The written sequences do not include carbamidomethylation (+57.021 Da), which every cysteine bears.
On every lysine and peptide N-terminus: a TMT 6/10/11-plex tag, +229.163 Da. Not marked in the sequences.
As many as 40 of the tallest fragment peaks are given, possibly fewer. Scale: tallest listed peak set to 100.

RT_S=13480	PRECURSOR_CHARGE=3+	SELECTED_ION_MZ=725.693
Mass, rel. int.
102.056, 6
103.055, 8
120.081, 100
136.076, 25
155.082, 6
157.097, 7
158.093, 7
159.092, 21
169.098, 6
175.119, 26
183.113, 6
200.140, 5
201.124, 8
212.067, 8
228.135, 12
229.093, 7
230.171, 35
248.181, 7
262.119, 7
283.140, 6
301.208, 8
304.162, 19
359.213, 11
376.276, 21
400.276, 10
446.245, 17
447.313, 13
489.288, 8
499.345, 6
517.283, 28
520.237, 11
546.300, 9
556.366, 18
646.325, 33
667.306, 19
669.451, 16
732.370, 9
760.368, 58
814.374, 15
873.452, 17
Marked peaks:
ion	m/z
y1+	175.119
y2+	304.162
y4+	520.237
y5+	667.306
y6+	814.374
b1+	359.213
b2+	446.245
b3+	517.283
b4+	646.325
b5+	760.368
b6+	873.452
y1-NH3+	158.093
a3+	489.288
a5+	732.370
NL-CO internal	200.140
NL internal	228.135
NN internal	229.093
FN internal	262.119
imm(E)	102.056
imm(F)	120.081
whole tag	230.171
Likeliest peptide: ESAENLFNNLFFSEER - 0.99
Mods: only the fixed ones
Chemical formula: C94[13C]4H144N23[15N]O32
Calculated monoisotopic mass: 2174.0483 Da
Explained intensity: 68%
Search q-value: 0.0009

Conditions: Digestion was done with trypsin. Run on Q Exactive HF, fragmented with HCD.